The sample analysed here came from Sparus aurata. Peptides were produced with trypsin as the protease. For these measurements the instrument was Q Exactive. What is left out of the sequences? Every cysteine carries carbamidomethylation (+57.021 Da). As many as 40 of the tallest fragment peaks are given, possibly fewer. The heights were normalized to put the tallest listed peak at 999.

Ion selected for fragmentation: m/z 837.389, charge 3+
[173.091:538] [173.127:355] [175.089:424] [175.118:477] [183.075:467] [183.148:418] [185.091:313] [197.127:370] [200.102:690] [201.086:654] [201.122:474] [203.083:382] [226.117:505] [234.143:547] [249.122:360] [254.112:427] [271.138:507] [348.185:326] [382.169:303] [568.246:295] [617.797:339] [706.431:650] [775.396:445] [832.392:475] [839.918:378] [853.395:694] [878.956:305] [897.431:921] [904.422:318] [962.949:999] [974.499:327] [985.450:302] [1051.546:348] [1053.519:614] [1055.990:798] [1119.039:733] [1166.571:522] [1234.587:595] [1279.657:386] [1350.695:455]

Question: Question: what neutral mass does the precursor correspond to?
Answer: The value is 2509.145 Da, the product of (m/z − 1.00728) and 3.

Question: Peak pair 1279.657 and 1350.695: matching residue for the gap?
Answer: Here the gap is 71.038, a match for alanine (A) with its residue mass of 71.037.

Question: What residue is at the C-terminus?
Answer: The residue is lysine (K).

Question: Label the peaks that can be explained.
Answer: [(234.143, "y2"), (348.185, "y3"), (1051.546, "y9"), (1166.571, "y10"), (1279.657, "y11"), (1350.695, "y12"), (775.396, "y14 2+"), (839.918, "y15 2+"), (897.431, "y16 2+"), (962.949, "y17 2+"), (1055.990, "y18 2+"), (201.086, "b2"), (183.075, "b2-H2O"), (254.112, "b3-H2O"), (382.169, "b4-H2O"), (568.246, "b5-H2O"), (173.091, "a2"), (200.102, "internal AQ"), (271.138, "internal AAQ")]

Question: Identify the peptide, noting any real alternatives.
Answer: EAAQWMDEAQALDTADRFINSK
Probability: 0.99